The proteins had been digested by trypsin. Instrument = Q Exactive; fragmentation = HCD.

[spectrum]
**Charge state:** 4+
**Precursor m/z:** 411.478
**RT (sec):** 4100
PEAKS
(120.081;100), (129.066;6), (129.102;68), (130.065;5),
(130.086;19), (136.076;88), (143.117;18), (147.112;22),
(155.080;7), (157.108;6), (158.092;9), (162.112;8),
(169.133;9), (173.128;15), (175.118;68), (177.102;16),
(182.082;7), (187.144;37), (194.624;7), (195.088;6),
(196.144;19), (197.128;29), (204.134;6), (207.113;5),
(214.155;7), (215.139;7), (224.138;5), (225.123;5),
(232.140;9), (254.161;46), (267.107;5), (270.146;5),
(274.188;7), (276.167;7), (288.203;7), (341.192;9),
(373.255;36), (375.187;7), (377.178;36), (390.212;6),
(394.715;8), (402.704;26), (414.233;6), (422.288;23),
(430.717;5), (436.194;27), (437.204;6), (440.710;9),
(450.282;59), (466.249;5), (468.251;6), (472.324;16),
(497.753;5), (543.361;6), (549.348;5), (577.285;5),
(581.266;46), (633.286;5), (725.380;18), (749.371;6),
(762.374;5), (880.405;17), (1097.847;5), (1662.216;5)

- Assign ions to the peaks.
    147.11 y(1)
  204.13 y(2)
  341.19 y(3)
  749.37 y(7)
  375.19 y(7)^2
  880.41 y(8)
  440.71 y(8)^2
  254.16 b(2)
  450.28 b(4)
  549.35 b(5)
  129.10 y(1)-H2O
  130.09 y(1)-NH3
  422.29 a(4)

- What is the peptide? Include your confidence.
  RPPVVTIMGHVDHGK (99%)